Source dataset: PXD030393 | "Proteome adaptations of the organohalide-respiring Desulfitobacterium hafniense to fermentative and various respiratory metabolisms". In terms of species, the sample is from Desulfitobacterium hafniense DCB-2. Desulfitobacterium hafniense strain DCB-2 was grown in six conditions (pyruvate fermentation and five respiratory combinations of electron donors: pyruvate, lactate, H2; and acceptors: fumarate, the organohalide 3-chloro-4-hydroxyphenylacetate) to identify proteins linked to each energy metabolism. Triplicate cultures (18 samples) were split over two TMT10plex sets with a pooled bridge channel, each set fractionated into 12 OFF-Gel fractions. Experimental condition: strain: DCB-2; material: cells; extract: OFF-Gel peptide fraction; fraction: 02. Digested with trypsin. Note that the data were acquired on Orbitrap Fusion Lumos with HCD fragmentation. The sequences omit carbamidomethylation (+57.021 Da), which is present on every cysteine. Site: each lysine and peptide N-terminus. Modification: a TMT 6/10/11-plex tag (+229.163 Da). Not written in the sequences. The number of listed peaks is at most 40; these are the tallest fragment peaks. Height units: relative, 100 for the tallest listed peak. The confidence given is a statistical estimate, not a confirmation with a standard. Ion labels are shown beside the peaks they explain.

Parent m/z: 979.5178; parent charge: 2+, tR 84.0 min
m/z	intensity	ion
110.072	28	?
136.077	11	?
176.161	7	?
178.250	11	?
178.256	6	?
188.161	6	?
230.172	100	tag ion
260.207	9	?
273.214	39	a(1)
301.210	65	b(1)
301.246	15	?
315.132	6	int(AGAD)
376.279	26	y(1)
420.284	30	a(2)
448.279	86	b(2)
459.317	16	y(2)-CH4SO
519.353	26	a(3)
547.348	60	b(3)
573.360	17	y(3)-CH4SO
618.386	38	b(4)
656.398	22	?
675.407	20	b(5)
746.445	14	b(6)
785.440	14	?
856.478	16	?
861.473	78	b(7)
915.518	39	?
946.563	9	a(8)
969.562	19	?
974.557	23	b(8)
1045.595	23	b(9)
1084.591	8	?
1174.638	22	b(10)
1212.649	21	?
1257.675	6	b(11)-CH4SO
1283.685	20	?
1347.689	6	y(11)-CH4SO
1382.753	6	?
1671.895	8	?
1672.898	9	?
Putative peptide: AFVAGADIAEM[Oxidation]NM[Oxidation]K
Confidence: very high
Next best: n/a
Modified residues: oxidation on M11 and oxidation on M13 | Chemical formula: C79[13C]8H142N18[15N]2O26S2 | Error: +8.0 ppm | Source protein: short-chain-enoyl-CoA hydratase (Dhaf_2856, B8FXG0) | Organism: Desulfitobacterium hafniense